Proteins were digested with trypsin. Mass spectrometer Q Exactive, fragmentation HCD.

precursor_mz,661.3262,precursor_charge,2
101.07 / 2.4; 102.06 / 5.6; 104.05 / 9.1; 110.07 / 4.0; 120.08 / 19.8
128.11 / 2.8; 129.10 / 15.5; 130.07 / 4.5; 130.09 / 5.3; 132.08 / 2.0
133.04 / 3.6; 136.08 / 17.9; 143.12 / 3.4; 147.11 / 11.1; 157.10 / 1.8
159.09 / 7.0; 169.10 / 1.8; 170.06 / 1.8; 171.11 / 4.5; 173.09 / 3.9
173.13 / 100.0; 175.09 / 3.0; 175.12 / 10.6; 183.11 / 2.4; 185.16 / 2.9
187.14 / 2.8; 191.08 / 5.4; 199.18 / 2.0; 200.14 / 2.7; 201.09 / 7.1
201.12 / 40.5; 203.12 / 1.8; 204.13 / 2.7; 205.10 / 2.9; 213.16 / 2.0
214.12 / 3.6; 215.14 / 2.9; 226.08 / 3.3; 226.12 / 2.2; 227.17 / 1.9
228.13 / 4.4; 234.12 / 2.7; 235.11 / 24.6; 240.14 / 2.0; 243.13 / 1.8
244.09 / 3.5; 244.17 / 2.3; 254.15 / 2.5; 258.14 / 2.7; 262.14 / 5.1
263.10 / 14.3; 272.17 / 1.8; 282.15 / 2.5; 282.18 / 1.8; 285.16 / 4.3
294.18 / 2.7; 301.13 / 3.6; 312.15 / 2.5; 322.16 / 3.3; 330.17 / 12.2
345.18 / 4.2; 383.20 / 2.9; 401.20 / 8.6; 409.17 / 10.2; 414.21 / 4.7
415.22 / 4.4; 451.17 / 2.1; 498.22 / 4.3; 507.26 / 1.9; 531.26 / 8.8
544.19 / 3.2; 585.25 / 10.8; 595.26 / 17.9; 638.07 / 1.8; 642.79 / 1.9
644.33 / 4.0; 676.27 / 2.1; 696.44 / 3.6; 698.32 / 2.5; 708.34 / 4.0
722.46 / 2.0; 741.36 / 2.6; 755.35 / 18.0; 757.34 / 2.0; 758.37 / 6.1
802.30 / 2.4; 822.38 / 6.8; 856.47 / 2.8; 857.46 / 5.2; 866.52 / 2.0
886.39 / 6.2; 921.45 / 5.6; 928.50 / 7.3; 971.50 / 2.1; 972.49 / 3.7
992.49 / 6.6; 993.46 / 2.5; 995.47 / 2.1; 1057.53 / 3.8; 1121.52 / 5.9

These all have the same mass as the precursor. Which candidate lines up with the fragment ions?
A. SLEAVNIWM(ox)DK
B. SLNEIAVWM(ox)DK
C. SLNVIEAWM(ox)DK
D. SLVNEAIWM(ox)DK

A, i.e. SLEAVNIWM(ox)DK.

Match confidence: 0.99
Matched peaks: y1 (147.11), y2 (262.14), y3 (409.17), y4 (595.26), y5 (708.34), y6 (822.38), y7 (921.45), y8 (992.49), y9 (1121.52), b2 (201.12), b3 (330.17), b4 (401.20), y1-H2O (129.10), y1-NH3 (130.09), y3-CH4SO (345.18), y7-CH4SO (857.46), y9-CH4SO (1057.53), b2-H2O (183.11), b3-H2O (312.15), b4-H2O (383.20), a2 (173.13), internal AV-CO (143.12), internal AV (171.11), internal EA-CO (173.09), internal NI-CO (200.14), internal EA (201.09), internal VN (214.12), internal LE-CO (215.14), internal NI (228.13), internal LE (243.13), internal AVN (285.16), imm. E (102.06), imm. M (104.05), imm. W (159.09)